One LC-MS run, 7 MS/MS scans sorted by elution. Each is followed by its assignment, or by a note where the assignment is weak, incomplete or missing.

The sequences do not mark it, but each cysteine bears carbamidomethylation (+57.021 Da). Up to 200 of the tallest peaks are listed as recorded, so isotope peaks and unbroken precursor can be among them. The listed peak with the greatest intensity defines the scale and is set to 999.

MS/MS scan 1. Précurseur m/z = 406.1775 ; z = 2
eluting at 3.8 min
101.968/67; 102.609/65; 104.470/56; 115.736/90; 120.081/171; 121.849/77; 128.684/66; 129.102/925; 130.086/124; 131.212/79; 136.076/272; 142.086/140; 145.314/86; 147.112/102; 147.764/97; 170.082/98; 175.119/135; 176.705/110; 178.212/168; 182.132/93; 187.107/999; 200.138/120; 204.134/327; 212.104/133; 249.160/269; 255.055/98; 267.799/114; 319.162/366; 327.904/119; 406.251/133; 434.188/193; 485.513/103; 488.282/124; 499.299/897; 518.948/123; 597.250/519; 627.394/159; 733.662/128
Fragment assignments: 187.107 a2 | 129.102 y1-H2O | 597.250 y5 | 319.162 y3 | 204.134 y2 | 136.076 imm(Y) | 434.188 y4 | 130.086 y1-NH3 | 147.112 y1
Assignment: DVYDDGK [0.95]
Chemical formula: C34H50N8O15
Precursor mass error: +1.1 ppm
Intensity explained: 48%
Backbone bonds with an ion: 5 of 6

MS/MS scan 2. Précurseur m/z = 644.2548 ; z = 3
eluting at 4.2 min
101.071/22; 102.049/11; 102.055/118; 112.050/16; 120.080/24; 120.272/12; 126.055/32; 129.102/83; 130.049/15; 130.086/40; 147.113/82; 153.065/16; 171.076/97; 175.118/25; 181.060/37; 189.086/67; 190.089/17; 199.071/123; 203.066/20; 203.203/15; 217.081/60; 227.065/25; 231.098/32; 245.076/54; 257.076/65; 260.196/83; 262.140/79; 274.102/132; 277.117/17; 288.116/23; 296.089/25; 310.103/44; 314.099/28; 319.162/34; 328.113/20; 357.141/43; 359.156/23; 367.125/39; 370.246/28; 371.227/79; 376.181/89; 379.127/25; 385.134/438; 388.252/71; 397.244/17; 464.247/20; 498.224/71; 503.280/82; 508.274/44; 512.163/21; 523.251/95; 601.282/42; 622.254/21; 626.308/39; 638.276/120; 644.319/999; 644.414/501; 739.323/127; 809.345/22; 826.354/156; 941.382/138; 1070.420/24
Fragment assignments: nothing assigned
Assignment: none found
A peptide near this m/z would explain some peaks: ESEDSTDFNDK, charge 2, m/z 643.76; its peaks: 147.113 y1 | 217.081 b2 | 262.140 y2 | 376.181 y3 | 523.251 y4 | 638.276 y5 | 739.323 y6 | 826.354 y7 | 941.382 y8 | 1070.420 y9

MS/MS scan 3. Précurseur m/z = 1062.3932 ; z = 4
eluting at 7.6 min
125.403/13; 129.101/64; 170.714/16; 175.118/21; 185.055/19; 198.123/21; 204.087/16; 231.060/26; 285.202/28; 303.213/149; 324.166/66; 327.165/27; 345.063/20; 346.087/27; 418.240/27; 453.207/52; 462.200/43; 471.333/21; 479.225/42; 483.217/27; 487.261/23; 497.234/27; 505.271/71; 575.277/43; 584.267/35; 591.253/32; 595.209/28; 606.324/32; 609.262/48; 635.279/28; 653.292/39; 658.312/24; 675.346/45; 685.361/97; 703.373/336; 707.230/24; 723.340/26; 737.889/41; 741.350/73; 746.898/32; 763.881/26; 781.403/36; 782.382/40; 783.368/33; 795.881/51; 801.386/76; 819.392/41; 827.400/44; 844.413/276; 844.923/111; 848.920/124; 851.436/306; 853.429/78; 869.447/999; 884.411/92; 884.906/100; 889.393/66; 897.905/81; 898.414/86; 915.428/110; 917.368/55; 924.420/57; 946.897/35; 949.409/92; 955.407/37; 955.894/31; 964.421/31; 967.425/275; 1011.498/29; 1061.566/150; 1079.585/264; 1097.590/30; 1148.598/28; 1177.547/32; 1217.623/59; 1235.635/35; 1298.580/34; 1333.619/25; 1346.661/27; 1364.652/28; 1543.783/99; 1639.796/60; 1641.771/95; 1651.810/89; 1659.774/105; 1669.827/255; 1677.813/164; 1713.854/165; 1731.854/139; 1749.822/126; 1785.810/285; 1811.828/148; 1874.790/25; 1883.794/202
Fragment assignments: nothing assigned
Assignment: no reliable match

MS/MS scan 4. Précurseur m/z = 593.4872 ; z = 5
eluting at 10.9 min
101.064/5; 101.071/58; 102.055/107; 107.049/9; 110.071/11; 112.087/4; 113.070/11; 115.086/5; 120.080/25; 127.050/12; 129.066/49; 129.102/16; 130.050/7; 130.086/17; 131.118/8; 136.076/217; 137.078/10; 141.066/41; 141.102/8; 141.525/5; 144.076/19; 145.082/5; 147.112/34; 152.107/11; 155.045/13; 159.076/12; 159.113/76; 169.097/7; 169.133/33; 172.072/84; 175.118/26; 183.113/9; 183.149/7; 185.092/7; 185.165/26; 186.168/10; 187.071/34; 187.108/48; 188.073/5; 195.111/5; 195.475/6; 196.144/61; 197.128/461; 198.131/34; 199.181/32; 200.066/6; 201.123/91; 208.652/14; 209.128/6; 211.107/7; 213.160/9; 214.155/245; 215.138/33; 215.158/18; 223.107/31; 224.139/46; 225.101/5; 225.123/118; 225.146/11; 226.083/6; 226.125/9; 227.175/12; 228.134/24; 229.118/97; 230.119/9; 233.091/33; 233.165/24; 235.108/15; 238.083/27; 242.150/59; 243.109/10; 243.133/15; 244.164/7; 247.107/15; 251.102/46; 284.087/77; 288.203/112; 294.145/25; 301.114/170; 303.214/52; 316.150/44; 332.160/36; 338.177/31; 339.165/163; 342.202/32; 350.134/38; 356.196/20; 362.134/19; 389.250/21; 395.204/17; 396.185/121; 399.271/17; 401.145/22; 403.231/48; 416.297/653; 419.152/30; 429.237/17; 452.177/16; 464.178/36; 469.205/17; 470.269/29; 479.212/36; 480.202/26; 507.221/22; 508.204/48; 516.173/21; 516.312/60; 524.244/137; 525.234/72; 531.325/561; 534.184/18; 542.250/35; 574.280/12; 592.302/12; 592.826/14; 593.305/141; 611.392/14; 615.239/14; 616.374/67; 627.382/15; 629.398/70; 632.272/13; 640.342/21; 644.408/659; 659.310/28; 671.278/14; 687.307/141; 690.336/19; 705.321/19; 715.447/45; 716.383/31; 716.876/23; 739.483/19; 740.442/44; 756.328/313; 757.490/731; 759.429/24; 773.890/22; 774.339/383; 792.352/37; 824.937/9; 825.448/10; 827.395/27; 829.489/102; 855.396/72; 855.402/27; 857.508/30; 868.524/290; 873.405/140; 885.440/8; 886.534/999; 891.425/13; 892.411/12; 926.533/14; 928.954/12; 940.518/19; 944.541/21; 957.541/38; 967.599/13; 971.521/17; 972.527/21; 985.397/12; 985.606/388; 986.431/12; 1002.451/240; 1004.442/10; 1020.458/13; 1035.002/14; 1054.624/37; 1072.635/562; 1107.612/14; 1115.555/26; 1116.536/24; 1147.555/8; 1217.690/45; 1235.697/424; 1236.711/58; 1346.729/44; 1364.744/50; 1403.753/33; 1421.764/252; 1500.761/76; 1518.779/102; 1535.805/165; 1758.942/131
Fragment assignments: nothing assigned
Assignment: unknown

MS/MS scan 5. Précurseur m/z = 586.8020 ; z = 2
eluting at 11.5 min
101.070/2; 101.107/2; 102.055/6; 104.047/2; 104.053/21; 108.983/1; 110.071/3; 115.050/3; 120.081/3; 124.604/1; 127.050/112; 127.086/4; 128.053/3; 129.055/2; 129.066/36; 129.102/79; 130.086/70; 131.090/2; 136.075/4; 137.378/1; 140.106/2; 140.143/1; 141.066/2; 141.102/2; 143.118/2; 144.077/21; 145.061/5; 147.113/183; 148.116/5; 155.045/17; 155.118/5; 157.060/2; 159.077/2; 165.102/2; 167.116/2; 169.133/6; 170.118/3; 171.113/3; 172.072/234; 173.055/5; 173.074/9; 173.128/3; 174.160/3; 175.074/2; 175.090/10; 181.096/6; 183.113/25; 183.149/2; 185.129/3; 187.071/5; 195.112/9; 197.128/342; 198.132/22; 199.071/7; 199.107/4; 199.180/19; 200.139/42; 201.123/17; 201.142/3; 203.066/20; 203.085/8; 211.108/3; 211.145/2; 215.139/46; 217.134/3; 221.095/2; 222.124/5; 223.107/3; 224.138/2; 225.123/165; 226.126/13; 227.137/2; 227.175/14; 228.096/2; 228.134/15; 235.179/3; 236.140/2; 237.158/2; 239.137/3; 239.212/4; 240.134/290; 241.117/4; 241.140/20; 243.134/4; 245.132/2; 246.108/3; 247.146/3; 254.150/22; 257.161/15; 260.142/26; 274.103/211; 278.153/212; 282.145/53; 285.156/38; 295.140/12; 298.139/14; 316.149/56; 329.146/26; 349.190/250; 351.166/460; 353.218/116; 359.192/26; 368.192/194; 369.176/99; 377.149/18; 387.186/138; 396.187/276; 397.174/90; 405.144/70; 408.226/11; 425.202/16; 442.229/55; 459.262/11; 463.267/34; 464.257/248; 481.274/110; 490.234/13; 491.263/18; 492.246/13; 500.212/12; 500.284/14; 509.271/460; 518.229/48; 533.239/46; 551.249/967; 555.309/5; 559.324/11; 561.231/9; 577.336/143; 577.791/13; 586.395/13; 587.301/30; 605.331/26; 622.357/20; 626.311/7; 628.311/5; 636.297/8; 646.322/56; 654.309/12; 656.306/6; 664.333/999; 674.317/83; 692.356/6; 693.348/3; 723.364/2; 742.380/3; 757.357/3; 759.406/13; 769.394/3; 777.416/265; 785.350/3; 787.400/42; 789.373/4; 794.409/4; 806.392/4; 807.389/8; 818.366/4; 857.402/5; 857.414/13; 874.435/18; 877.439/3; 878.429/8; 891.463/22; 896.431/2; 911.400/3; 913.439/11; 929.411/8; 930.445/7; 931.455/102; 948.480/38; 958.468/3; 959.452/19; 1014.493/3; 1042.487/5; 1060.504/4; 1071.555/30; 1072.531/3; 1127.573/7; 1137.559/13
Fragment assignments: nothing assigned
Assignment: no confident match

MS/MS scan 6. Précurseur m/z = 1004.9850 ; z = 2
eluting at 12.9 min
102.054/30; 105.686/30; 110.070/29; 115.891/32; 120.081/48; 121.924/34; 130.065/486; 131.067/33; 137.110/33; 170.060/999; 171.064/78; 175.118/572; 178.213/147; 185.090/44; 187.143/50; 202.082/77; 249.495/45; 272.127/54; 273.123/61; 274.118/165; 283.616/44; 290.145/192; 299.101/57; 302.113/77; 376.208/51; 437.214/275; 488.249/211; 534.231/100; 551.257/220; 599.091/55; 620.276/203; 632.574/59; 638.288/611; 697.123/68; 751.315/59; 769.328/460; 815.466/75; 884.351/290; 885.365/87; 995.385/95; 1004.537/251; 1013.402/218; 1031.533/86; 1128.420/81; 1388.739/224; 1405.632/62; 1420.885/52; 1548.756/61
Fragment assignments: 175.118 y1 | 1388.739 y12 | 488.249 y4 | 1031.533 y9 | 202.082 b2 | 815.466 y7 | 1548.756 y13 | 120.081 imm(F) | 102.054 imm(E)
Assignment: NSSATCPFLSETIIPSER [0.75] or something else [0.25]

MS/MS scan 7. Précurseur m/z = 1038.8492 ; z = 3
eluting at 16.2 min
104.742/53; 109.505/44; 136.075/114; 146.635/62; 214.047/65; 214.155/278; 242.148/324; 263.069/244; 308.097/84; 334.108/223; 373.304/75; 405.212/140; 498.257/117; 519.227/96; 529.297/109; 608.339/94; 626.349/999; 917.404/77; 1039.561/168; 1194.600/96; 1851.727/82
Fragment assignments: nothing assigned
Assignment: no reliable match

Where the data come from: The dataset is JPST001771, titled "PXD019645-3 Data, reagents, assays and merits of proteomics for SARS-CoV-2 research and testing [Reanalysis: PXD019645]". Conditions of this sample: material: cells. Proteins were cut into peptides with trypsin. The measurements were made on Orbitrap Fusion Lumos.